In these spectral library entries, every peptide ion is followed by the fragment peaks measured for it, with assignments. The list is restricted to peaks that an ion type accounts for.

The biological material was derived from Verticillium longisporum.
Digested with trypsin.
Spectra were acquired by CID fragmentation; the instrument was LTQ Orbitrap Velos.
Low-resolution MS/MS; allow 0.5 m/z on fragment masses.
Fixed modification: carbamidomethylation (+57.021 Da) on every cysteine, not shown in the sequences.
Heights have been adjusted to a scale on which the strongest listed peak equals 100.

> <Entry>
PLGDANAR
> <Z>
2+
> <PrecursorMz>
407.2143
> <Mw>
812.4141
175.10;3 = y1
183.11;10 = a2
211.14;10 = b2
268.14;6 = b3
360.40;3 = y3
383.41;10 = b4
397.95;89 = parent-18^2
431.38;9 = y4
546.39;2 = y5
603.29;100 = y6
716.48;15 = y7
How sure: confident

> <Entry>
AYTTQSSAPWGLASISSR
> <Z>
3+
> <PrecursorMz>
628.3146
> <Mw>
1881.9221
262.30;19 = y2
349.13;7 = y3
462.31;22 = y4
537.43;14 = y10^2 or a5
549.51;75 = y5
565.21;15 = b5
572.76;34 = y11^2
616.51;100 = y12^2
620.58;57 = y6
658.97;40 = b13-18^2
668.01;55 = b13^2
711.57;20 = b14^2
733.59;7 = y7
774.44;10 = y15^2
810.45;23 = b8
824.90;9 = y16^2
846.11;17 = b17-18^2
1093.45;11 = b10
How sure: confident

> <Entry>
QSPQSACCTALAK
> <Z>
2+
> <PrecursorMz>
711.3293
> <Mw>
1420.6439
218.19;1 = y2
331.20;2 = y3
581.19;3 = b6-18
582.29;4 = b6-17
603.92;39 = y11^2
647.51;2 = y12^2
663.34;6 = y6
702.34;100 = parent-18^2
742.37;2 = b7-17
823.30;16 = y7
894.50;3 = y8
981.43;5 = y9
1206.58;5 = y11
How sure: confident